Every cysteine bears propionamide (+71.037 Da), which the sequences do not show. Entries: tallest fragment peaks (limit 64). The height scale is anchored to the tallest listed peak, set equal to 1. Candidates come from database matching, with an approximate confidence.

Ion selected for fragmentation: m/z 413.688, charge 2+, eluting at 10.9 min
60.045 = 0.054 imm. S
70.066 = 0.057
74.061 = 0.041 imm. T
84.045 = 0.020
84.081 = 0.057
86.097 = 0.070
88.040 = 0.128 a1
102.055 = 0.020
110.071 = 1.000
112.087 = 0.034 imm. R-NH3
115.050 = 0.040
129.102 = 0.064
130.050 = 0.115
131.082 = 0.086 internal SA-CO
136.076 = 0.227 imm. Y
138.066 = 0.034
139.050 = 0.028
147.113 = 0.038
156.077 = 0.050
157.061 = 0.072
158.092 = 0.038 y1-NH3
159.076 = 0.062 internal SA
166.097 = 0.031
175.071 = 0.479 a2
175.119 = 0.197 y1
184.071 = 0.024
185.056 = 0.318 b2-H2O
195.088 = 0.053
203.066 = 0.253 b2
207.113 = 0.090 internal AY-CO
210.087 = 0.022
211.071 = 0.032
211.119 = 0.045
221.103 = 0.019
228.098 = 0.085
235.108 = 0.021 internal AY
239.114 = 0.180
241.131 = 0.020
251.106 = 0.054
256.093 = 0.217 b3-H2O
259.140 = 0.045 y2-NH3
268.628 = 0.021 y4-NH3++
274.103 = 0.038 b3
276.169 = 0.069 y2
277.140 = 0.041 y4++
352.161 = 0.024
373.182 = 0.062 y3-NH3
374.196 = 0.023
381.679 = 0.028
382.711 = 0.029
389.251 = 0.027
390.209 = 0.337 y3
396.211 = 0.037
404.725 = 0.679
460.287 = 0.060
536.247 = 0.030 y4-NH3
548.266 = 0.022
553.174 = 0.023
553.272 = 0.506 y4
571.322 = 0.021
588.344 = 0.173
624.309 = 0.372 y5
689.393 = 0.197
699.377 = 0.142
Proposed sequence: DSAYNTR
Reliability: high
Modifications: none | Elemental formula: C33H51N11O14 | Theoretical neutral mass: 825.3617 Da | Matched intensity: 50% | Backbone bonds with an ion: 5 of 6 | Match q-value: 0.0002 | Protein match: Integrin alpha-1 (ITGA1, F1MMN6)
Likely co-fragmented peptide: HTQALTR/2 at m/z 413.73, with b2 239.11, y3 389.25, y4 460.29, y5 588.34, y6 689.39

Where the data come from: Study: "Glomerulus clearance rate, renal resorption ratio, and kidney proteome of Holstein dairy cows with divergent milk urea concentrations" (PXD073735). Source species: Bos taurus. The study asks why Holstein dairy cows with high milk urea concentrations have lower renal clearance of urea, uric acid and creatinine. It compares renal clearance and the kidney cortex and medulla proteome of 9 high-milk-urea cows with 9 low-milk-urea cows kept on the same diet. Sample details: strain: German Holstein; material: kidney cortex and medulla; medium: total mixed ration, 15% crude protein. Digestion was done with trypsin. Spectrometer: Q Exactive HF.